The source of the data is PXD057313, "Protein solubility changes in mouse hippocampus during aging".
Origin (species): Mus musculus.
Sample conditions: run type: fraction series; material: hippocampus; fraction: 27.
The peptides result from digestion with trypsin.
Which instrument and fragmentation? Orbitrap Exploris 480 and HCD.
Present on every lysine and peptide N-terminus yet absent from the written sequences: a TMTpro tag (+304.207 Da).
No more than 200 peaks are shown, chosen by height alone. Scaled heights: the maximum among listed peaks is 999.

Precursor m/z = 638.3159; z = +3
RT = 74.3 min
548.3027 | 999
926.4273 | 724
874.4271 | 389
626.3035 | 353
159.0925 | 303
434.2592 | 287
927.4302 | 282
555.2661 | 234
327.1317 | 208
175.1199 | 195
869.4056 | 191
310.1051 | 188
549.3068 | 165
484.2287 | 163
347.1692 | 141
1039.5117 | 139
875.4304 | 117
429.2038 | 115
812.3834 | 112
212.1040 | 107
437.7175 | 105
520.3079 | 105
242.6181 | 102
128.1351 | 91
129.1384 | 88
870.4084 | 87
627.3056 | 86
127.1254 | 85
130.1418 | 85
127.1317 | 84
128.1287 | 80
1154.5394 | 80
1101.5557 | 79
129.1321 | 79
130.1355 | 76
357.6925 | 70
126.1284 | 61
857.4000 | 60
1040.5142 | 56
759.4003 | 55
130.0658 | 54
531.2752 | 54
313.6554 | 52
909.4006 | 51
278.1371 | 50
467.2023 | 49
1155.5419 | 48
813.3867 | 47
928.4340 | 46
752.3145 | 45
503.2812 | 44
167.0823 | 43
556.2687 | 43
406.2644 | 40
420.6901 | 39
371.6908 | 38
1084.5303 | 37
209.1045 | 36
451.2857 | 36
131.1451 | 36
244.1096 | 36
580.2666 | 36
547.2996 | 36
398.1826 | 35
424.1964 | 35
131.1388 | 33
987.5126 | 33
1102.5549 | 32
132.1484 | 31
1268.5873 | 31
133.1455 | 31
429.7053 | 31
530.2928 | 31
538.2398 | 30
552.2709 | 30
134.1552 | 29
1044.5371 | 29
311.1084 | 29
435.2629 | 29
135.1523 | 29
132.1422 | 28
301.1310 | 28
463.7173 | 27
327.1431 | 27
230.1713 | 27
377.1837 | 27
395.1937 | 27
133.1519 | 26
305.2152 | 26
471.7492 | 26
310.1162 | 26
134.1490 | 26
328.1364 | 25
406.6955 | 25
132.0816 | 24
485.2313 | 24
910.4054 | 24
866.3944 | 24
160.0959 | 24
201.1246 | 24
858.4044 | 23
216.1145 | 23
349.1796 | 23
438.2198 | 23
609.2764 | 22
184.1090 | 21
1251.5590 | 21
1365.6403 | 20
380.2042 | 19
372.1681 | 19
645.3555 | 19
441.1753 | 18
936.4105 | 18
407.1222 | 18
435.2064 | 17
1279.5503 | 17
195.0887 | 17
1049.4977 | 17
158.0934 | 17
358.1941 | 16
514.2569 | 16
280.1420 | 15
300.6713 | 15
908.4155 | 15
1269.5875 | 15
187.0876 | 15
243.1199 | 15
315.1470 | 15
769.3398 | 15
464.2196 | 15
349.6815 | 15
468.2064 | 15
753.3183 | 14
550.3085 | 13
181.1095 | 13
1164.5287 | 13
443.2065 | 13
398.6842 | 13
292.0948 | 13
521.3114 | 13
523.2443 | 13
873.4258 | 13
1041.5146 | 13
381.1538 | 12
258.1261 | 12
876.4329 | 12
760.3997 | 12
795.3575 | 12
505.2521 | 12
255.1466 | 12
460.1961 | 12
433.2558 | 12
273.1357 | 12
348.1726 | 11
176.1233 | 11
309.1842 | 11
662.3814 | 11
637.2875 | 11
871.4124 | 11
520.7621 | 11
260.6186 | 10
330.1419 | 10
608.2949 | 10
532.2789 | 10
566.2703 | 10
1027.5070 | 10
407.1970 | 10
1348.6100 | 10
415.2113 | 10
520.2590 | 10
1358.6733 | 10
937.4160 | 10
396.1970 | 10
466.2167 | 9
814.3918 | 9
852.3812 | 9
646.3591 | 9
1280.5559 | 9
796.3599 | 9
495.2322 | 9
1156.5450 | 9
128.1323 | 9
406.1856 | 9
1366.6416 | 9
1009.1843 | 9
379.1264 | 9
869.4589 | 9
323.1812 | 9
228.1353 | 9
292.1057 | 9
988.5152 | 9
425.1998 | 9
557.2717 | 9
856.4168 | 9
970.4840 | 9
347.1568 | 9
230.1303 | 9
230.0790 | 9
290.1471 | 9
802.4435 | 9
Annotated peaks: 548.3027 (b2), 926.4273 (y9), 874.4271 (b5), 626.3035 (y6), 159.0925 (imm. W), 434.2592 (b1), 927.4302 (y9 13C), 555.2661 (y5), 327.1317 (internal PND), 175.1199 (y1), 869.4056 (y8), 549.3068 (b2 13C), 484.2287 (y4), 347.1692 (y3), 1039.5117 (y10), 875.4304 (b5 13C), 812.3834 (y7), 212.1040 (internal NP), 520.3079 (a2), 242.6181 (y4 2+), 128.1351 (reporter ion), 129.1384 (reporter ion), 870.4084 (y8 13C), 627.3056 (y6 13C), 127.1254 (reporter ion), 130.1418 (reporter ion), 127.1317 (reporter ion), 128.1287 (reporter ion), 1154.5394 (y11), 1101.5557 (b8), 129.1321 (reporter ion), 130.1355 (reporter ion), 126.1284 (reporter ion), 857.4000 (b5-NH3), 1040.5142 (y10 13C), 759.4003 (b4), 531.2752 (b2-NH3), 313.6554 (y6 2+), 909.4006 (y9-NH3), 278.1371 (y5 2+), 467.2023 (y4-NH3), 1155.5419 (y11 13C), 813.3867 (y7 13C), 928.4340 (y9 13C2), 556.2687 (y5 13C), 406.2644 (a1), 1084.5303 (b8-NH3), 209.1045 (internal AH), 131.1451 (reporter ion), 244.1096 (internal GW), 398.1826 (y7-NH3 2+), 131.1388 (reporter ion), 987.5126 (b6), 1102.5549 (b8 13C), 132.1484 (reporter ion), 1268.5873 (y12), 133.1455 (reporter ion), 530.2928 (b2-H2O), 538.2398 (y5-NH3), 134.1552 (reporter ion), 1044.5371 (b7), 435.2629 (b1 13C), 135.1523 (reporter ion), 132.1422 (reporter ion), 301.1310 (internal GGW), 463.7173 (y9 2+), 133.1519 (reporter ion), 305.2152 (whole tag), 310.1162 (internal HGD), 134.1490 (reporter ion), 328.1364 (internal PND 13C), 406.6955 (y7 2+), 485.2313 (y4 13C), 910.4054 (y9-NH3 13C), 160.0959 (imm. W 13C), 858.4044 (b5-NH3 13C), 216.1145 (internal GW-CO), 609.2764 (y6-NH3), 184.1090 (internal NP-CO), 1251.5590 (y12-NH3), 1365.6403 (y13), 372.1681 (internal GGWA), 645.3555 (b3), 441.1753 (internal NPND), 435.2064 (y8 2+), 195.0887 (internal HG), 158.0934 (y1-NH3), 280.1420 (internal AAH), 908.4155 (y9-H2O), 1269.5875 (y12 13C), 243.1199 (y4 2+ 13C), 315.1470 (internal GWA), 464.2196 (y9 2+ 13C), 468.2064 (y4-NH3 13C), 550.3085 (b2 13C2), 181.1095 (internal AH-CO), 398.6842 (y7-NH3 2+ 13C), 521.3114 (a2 13C), 1041.5146 (y10 13C2), 381.1538 (internal AHGD), 258.1261 (internal WA), 876.4329 (b5 13C2), 760.3997 (b4 13C), 795.3575 (y7-NH3), 348.1726 (y3 13C), 176.1233 (y1 13C), 871.4124 (y8 13C2), 520.7621 (y10 2+ 13C), 330.1419 (y3-NH3), 608.2949 (y6-H2O), 532.2789 (b2-NH3 13C), 1027.5070 (b7-NH3), 407.1970 (y7 2+ 13C), 1348.6100 (y13-NH3), 520.2590 (y10 2+), 1358.6733 (b10), 466.2167 (y4-H2O), 814.3918 (y7 13C2), 852.3812 (y8-NH3), 646.3591 (b3 13C), 796.3599 (y7-NH3 13C), 1156.5450 (y11 13C2), 128.1323 (reporter ion), 1366.6416 (y13 13C), 228.1353 (internal LGG), 988.5152 (b6 13C), 557.2717 (y5 13C2), 856.4168 (b5-H2O), 970.4840 (b6-NH3), 230.1303 (internal WA-CO), 230.0790 (internal ND), 290.1471 (y2)
Putative peptide: ENPNDLGGWAAHGDR
Probability: 0.99
Next best: nothing close
Modifications: only the fixed ones; Formula: C75[13C]7H122N24[15N]2O27; Mass error: +5.8 ppm; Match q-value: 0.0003; Source protein: Reticulon-3 (Rtn3, Q9ES97); Protein positions: 254-268; Taxon: Mus musculus; Measured neutral mass: 1911.926 Da; Order taken from the database: none